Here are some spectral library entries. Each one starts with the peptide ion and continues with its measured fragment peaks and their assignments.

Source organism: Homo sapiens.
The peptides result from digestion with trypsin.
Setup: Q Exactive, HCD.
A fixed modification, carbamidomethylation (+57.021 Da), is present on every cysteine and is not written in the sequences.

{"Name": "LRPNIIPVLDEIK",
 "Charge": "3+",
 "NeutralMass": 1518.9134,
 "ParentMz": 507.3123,
 "msms": {"104.401": 29,"105.504": 31,"120.081": 59,"129.102": [141, "y_1-H2O+"],"147.113": [142, "y_1+"],"159.498": 30,"169.134": [291, "PV-CO internal"],"178.052": 69,"187.144": 42,"197.128": [247, "PV internal"],"210.025": 54,"212.103": [36, "PN internal"],"215.138": 33,"229.117": [70, "LD internal"],"245.076": [55, "DE internal"],"245.896": 39,"253.166": [176, "b_2-NH3+"],"260.197": [117, "y_2+"],"270.191": [123, "b_2+"],"280.165": 35,"280.859": 41,"283.692": 71,"310.212": [41, "IPV internal"],"354.181": 36,"358.161": [163, "LDE internal"],"371.227": [69, "y_3-H2O+"],"425.238": [191, "PVLD internal"],"453.291": [43, "a_4+"],"481.288": [716, "b_4+"],"504.265": [60, "y_4+"],"526.288": 40,"554.277": [182, "PVLDE internal"],"566.377": [999, "a_5+"],"594.372": [721, "b_5+"],"617.345": [47, "y_5+"],"679.459": [66, "a_6+"],"707.449": [54, "b_6+"],"716.411": [55, "y_6+"],"756.732": 44,"813.470": [350, "y_7+"],"909.214": 40,"1347.936": 46,"1544.022": 38}}
Confidence: confident

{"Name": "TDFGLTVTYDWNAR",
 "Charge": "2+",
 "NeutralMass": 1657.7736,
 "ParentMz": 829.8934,
 "msms": {"120.081": [999, "F immonium"],"129.101": 64,"155.117": 65,"157.133": 194,"158.092": [91, "y_1-NH3+"],"159.091": [102, "W immonium"],"171.076": 95,"173.128": [112, "TV-CO internal"],"175.118": [307, "y_1+"],"185.128": 78,"189.087": [250, "a_2+"],"199.107": 57,"201.122": [79, "TV internal"],"205.097": [203, "FG internal"],"215.139": [73, "LT internal"],"217.082": [265, "b_2+"],"227.103": 81,"229.922": 55,"235.108": 75,"237.123": 64,"243.546": 63,"263.103": [109, "DF internal"],"268.166": 396,"268.193": 55,"285.143": 79,"286.176": 91,"320.124": [101, "DFG internal"],"401.218": 62,"421.167": [58, "b_4+"],"440.152": 67,"446.841": 64,"446.910": 98,"506.258": 60,"529.254": [56, "y_4-NH3+"],"541.332": 110,"546.279": [613, "y_4+"],"661.287": 99,"798.875": 75,"824.361": [91, "y_6+"],"925.409": [461, "y_7+"],"1014.297": 57,"1024.473": [237, "y_8+"],"1125.523": [444, "y_9+"],"1161.774": 56,"1271.887": 55,"1295.625": [91, "y_11+"]}}
Confidence: confident